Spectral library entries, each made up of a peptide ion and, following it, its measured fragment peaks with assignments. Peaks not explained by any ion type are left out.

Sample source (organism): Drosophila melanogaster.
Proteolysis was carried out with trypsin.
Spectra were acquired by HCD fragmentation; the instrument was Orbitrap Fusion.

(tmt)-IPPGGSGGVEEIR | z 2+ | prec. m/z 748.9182
[
155.08: 2 [int PG]
158.09: 3 [y1-NH3]
175.12: 12 [y1]
230.17: 100 [cleaved tag]
288.20: 15 [y2]
315.26: 36 [a1]
343.25: 31 [b1]
417.25: 4 [y3]
440.31: 2 [b2]
529.27: 13 [y11++]
546.29: 2 [y4]
577.79: 17 [y12++]
702.38: 2 [y6]
739.91: 2 [precursor-H2O++]
759.40: 4 [y7]
846.43: 2 [y8]
852.48: 3 [b8]
903.45: 5 [y9]
960.47: 17 [y10]
1057.53: 19 [y11]
1136.57: 8 [y12-H2O]
1154.58: 57 [y12]
]
Confidence: very high

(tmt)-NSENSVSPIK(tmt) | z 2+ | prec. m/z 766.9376
[
230.17: 100 [cleaved tag]
316.22: 10 [a1]
344.21: 26 [b1]
376.28: 71 [y1]
403.25: 10 [a2]
431.25: 14 [b2]
489.36: 6 [y2]
532.29: 11 [a3]
560.29: 25 [b3]
586.41: 75 [y3]
646.34: 6 [a4]
673.44: 60 [y4]
674.33: 25 [b4]
733.37: 17 [a5]
743.35: 8 [b5-H2O]
757.93: 9 [precursor-H2O++]
758.43: 27 [precursor-NH3++]
761.36: 48 [b5]
772.51: 11 [y5]
832.44: 21 [a6]
842.42: 8 [b6-H2O]
859.55: 11 [y6]
860.43: 38 [b6]
919.47: 7 [a7]
929.45: 12 [b7-H2O]
930.44: 6 [b7-NH3]
947.46: 44 [b7]
973.59: 12 [y7]
1102.63: 4 [y8]
1129.61: 5 [a9]
1157.60: 11 [b9]
1189.66: 7 [y9]
]
Confidence: very high

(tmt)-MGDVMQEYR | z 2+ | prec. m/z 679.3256
[
136.08: 26 [Imm-Y]
158.09: 19 [y1-NH3]
175.12: 49 [y1]
230.17: 74 [cleaved tag]
258.11: 7 [int QE]
260.11: 8 [int MQ]
272.12: 5 [int GDV]
321.16: 22 [y2-NH3]
333.22: 15 [a1]
338.18: 84 [y2]
359.17: 2 [int VMQ]
361.21: 15 [b1]
389.15: 6 [int MQE]
403.16: 4 [int GDVM]
418.23: 7 [b2]
450.20: 3 [y3-NH3]
467.23: 5 [y3]
533.26: 100 [b3]
578.26: 4 [y4-NH3]
595.28: 6 [y4]
604.33: 6 [a4]
632.33: 66 [b4]
670.32: 3 [precursor-H2O++]
709.30: 3 [y5-NH3]
726.33: 9 [y5]
735.37: 8 [a5]
763.37: 47 [b5]
825.39: 64 [y6]
863.43: 10 [a6]
891.43: 31 [b6]
940.42: 5 [y7]
992.48: 11 [a7]
997.44: 24 [y8]
1003.45: 3 [b7-NH3]
1020.47: 27 [b7]
]
Confidence: very high

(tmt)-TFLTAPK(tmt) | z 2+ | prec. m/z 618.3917
[
120.08: 11 [Imm-F]
230.17: 100 [cleaved tag]
303.22: 10 [a1]
331.22: 25 [b1]
376.28: 46 [y1]
450.29: 8 [a2]
473.33: 93 [y2]
478.29: 27 [b2]
544.37: 26 [y3]
563.38: 8 [a3]
591.37: 27 [b3]
609.39: 7 [precursor-H2O++]
628.39: 9 [y4-NH3]
645.41: 24 [y4]
674.41: 7 [b4-H2O]
692.42: 34 [b4]
745.45: 10 [b5-H2O]
758.50: 15 [y5]
763.46: 29 [b5]
905.57: 11 [y6]
]
Confidence: very high